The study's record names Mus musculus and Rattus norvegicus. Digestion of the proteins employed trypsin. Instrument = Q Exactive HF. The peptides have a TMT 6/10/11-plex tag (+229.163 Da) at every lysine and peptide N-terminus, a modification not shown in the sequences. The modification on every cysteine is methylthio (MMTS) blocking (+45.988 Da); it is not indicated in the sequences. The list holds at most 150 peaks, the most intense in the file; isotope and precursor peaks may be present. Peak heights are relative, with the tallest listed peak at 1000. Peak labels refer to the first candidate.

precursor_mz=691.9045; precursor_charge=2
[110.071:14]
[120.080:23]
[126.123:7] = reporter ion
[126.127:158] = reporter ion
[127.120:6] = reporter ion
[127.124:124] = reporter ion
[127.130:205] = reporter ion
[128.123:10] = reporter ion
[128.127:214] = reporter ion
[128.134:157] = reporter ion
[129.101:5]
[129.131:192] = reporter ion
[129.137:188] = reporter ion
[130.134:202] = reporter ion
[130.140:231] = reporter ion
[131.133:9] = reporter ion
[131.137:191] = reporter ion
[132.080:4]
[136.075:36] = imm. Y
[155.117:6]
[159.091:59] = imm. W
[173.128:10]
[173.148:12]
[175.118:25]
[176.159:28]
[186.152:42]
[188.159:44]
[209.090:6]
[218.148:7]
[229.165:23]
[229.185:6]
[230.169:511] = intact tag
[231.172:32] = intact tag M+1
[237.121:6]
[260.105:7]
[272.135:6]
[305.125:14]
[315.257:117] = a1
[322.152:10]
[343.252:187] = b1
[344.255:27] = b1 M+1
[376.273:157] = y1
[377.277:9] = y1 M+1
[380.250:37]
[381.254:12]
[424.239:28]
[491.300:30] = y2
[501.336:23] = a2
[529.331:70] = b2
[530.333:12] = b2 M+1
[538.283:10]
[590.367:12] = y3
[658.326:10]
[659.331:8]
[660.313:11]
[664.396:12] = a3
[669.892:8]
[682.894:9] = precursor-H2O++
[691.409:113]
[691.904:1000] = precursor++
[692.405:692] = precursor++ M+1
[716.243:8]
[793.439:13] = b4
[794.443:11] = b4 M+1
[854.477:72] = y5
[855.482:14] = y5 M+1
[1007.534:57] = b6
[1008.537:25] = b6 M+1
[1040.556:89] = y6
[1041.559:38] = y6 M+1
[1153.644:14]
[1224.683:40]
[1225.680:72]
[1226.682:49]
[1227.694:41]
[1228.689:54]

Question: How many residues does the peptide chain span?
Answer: 7 residues in total.

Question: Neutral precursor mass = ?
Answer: Evaluating 2 × (m/z − 1.00728) gives 1381.794 Da.

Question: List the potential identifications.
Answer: LWYTVDK (99%)

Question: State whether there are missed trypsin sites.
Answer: No, none.